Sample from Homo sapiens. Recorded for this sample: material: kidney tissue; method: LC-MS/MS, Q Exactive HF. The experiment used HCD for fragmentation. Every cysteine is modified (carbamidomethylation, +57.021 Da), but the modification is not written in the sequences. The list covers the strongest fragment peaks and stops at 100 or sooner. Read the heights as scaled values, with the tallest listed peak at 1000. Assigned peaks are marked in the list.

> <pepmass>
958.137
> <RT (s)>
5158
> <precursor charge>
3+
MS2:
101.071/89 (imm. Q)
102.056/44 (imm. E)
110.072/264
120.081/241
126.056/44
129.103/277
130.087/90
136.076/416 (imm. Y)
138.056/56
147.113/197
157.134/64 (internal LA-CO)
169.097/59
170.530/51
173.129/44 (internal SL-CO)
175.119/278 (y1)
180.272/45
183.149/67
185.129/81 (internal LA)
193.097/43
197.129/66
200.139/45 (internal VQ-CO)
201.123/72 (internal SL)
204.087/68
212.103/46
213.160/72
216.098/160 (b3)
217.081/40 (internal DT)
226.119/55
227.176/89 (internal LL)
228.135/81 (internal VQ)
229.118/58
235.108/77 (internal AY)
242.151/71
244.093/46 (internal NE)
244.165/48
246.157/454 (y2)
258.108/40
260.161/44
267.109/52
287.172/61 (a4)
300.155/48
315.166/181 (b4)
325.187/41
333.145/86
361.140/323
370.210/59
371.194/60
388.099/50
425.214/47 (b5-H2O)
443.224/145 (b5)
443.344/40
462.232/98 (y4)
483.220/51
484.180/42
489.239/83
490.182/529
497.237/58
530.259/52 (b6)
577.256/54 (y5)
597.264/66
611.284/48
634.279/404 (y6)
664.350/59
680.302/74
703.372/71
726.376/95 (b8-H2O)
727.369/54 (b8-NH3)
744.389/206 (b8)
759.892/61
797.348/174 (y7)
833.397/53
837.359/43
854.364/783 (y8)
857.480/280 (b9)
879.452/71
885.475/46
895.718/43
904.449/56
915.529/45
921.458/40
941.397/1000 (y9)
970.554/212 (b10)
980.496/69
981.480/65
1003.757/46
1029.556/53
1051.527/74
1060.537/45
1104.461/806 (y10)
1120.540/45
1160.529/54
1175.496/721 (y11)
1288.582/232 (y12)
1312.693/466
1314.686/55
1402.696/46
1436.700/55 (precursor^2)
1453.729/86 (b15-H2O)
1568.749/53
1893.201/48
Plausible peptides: {"TGGVQSTLLLNNEGSLLAYSGYGDTDAR": "99%"}
Elemental formula: C122H194N34O46; Share of listed intensity explained: 59%; Protein: Ragulator complex protein LAMTOR2 (LAMTOR2, Q9Y2Q5); Neutral mass: 2871.389 Da; Order not shown by the fragments: T1-G3, T7-L8, N11-L16, T25-D26